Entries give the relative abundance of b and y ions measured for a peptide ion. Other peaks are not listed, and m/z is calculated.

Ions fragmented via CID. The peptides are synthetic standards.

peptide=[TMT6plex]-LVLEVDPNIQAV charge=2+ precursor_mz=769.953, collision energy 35
BEGIN PEAKS
317.18=22 "y3"
442.32=6 "b2"
555.41=33 "b3"
641.36=39 "y6"
684.45=11 "b4"
783.52=72 "b5"
898.54=72 "b6"
984.50=6 "y9"
1097.58=6 "y10"
1109.64=17 "b8"
1222.72=100 "b9"
END PEAKS

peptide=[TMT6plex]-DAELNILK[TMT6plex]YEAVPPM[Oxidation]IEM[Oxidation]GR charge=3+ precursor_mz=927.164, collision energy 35
BEGIN PEAKS
545.28=2 "b3"
678.42=14 "b8^2"
759.95=9 "b9^2"
772.40=2 "b5"
824.47=27 "b10^2"
859.99=55 "b11^2"
891.46=2 "y13^2"
909.52=100 "b12^2"
962.44=23 "y8"
998.57=5 "b7"
1004.54=2 "y15^2"
1061.51=2 "y9"
1132.55=5 "y10"
1818.04=2 "b12"
END PEAKS

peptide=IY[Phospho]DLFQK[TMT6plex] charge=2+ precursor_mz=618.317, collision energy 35
BEGIN PEAKS
357.12=19 "b2"
376.28=80 "y1"
472.15=52 "b3"
504.33=100 "y2"
561.78=5 "y6^2"
585.23=68 "b4"
651.40=91 "y3"
732.30=44 "b5"
764.49=17 "y4"
860.36=25 "b6"
879.51=33 "y5"
1122.54=2 "y6"
END PEAKS

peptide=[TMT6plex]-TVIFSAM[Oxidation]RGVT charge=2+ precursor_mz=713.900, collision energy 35
BEGIN PEAKS
276.16=2 "y3"
331.22=18 "b1"
430.29=25 "b2"
432.26=3 "y4"
442.72=4 "y8^2"
499.26=4 "y9^2"
543.37=38 "b3"
548.79=5 "y10^2"
576.33=23 "b8^2"
579.29=3 "y5"
604.84=31 "b9^2"
650.33=11 "y6"
654.37=100 "b10^2"
690.44=32 "b4"
737.36=10 "y7"
777.47=14 "b5"
848.51=11 "b6"
884.43=25 "y8"
995.54=3 "b7"
997.51=25 "y9"
1096.58=14 "y10"
1151.64=2 "b8"
1208.67=6 "b9"
END PEAKS

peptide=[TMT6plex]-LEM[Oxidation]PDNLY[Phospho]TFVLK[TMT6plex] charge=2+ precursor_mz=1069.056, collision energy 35
BEGIN PEAKS
343.25=13 "b1"
376.28=33 "y1"
472.30=54 "b2"
489.36=40 "y2"
588.43=17 "y3"
596.83=2 "y7^2"
619.33=41 "b3"
653.85=1 "y8^2"
711.37=2 "y9^2"
716.39=2 "b4"
735.50=13 "y4"
759.89=3 "y10^2"
831.41=75 "b5"
833.41=4 "y11^2"
836.54=13 "y5"
945.45=14 "b6"
1058.54=4 "b7"
1079.57=12 "y6"
1192.66=17 "y7"
1301.57=6 "b8"
1306.70=100 "y8"
1402.62=3 "b9"
1421.73=13 "y9"
1518.78=64 "y10"
1549.68=4 "b10"
1648.75=23 "b11"
1665.82=9 "y11"
1761.84=22 "b12"
1794.86=2 "y12"
END PEAKS

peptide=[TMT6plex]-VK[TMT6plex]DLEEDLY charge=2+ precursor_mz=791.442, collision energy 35
BEGIN PEAKS
329.24=1 "b1"
457.81=2 "b4^2"
522.33=7 "b5^2"
586.85=5 "b6^2"
644.36=100 "b7^2"
686.50=4 "b2"
700.91=24 "b8^2"
801.52=4 "b3"
1043.65=1 "b5"
1253.65=1 "y8"
END PEAKS

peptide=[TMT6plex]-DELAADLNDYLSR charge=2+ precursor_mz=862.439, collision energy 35
BEGIN PEAKS
345.20=24 "b1"
375.24=15 "y3"
474.24=36 "b2"
498.24=1 "y8^2"
533.76=1 "y9^2"
538.30=67 "y4"
569.28=3 "y10^2"
587.32=30 "b3"
625.82=3 "y11^2"
653.33=9 "y5"
658.36=33 "b4"
690.34=3 "y12^2"
729.40=24 "b5"
767.37=9 "y6"
844.42=100 "b6"
880.45=73 "y7"
957.51=10 "b7"
995.48=13 "y8"
1066.52=19 "y9"
1071.55=7 "b8"
1137.55=24 "y10"
1186.58=51 "b9"
1250.64=16 "y11"
1349.64=7 "b10"
1379.68=10 "y12"
1462.73=3 "b11"
1549.76=7 "b12"
END PEAKS

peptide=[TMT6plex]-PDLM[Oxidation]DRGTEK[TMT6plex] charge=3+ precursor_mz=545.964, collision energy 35
BEGIN PEAKS
376.28=33 "y1"
410.25=67 "y5^2"
442.25=83 "b2"
487.25=17 "b6^2"
505.32=17 "y2"
515.76=33 "b7^2"
566.29=83 "b8^2"
597.82=100 "y8^2"
663.39=33 "y4"
END PEAKS

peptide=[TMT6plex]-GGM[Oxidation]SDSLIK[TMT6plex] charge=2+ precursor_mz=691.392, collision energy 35
BEGIN PEAKS
287.19=4 "b1"
344.21=5 "b2"
376.28=100 "y1"
402.76=2 "y5^2"
489.36=33 "y2"
491.25=6 "b3"
548.30=5 "y8^2"
578.28=5 "b4"
602.44=13 "y3"
780.34=5 "b6"
804.50=11 "y5"
891.53=11 "y6"
893.42=12 "b7"
1006.51=52 "b8"
1038.57=2 "y7"
1095.59=2 "y8"
END PEAKS